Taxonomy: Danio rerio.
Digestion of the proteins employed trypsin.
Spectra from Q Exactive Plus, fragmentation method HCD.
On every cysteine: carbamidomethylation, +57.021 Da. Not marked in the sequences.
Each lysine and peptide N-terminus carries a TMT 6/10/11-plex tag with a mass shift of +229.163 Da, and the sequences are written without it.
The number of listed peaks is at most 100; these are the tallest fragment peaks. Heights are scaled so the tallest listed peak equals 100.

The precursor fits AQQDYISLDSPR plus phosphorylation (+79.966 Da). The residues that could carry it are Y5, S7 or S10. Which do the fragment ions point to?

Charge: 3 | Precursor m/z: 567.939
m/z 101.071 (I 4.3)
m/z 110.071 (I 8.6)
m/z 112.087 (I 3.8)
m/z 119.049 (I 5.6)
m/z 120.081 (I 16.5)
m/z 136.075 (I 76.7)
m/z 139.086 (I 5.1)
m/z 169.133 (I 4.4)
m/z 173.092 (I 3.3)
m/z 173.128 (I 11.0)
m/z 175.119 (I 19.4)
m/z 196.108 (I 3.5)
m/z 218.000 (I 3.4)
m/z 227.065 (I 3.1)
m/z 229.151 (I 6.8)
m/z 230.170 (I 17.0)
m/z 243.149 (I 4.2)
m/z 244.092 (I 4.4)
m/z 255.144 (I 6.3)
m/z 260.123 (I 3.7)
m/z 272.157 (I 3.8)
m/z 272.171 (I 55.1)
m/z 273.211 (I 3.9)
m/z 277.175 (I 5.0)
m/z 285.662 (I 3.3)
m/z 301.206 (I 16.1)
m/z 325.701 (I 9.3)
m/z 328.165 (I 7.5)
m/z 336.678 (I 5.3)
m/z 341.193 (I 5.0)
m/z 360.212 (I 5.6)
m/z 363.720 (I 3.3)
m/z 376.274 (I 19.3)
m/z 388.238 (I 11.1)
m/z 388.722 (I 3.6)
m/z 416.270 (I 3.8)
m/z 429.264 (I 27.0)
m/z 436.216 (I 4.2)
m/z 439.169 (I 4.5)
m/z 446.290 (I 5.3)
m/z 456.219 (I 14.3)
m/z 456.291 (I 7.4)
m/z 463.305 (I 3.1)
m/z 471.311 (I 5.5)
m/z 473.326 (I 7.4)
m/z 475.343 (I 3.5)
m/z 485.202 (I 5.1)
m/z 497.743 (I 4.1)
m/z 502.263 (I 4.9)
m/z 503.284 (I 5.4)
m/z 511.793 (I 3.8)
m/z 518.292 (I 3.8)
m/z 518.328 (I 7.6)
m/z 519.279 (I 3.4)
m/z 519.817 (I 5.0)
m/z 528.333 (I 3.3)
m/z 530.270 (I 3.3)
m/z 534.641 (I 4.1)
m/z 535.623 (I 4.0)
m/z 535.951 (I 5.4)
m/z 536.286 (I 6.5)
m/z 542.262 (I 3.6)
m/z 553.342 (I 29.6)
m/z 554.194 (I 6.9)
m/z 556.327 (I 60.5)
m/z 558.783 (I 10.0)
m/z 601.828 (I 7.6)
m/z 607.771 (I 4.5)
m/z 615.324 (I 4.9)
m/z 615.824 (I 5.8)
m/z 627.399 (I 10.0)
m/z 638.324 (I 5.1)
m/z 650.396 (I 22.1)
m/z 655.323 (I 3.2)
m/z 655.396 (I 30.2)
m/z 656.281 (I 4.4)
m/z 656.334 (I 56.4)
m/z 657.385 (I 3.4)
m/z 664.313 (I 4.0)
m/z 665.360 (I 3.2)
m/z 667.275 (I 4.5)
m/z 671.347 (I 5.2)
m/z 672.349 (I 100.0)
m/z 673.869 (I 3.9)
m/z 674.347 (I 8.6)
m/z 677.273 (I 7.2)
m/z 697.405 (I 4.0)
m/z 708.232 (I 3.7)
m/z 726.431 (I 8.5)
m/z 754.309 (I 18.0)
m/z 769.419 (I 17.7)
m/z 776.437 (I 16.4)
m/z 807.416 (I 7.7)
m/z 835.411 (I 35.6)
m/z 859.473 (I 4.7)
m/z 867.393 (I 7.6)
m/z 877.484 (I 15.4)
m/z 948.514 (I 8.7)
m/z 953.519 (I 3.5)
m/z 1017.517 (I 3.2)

With the modification on S10 there is a fit to y_3 at 439.169, y_4 at 554.194 and y_5 at 667.275; with it on S7 there is not. Checked against y_6 at 754.309, b_5 at 835.411 and y_7 at 867.393: S10 fits, no fit for Y5. Site assignment: S10 (AQQDYISLDS[+79.9663]PR).

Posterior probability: 0.99
Ions assigned:
m/z 101.071: imm. Q
m/z 112.087: imm. R-17
m/z 136.075: imm. Y
m/z 175.119: y_1
m/z 230.170: whole tag
m/z 244.092: int(QD)
m/z 255.144: y_2-17
m/z 272.171: y_2
m/z 273.211: a_1
m/z 301.206: b_1
m/z 341.193: y_3-98
m/z 429.264: b_2
m/z 439.169: y_3
m/z 456.219: y_4-98
m/z 554.194: y_4
m/z 655.323: b_4-17
m/z 656.334: y_6-98
m/z 667.275: y_5
m/z 672.349: b_4
m/z 754.309: y_6
m/z 769.419: y_7-98
m/z 807.416: a_5
m/z 835.411: b_5
m/z 867.393: y_7
m/z 1017.517: b_7-18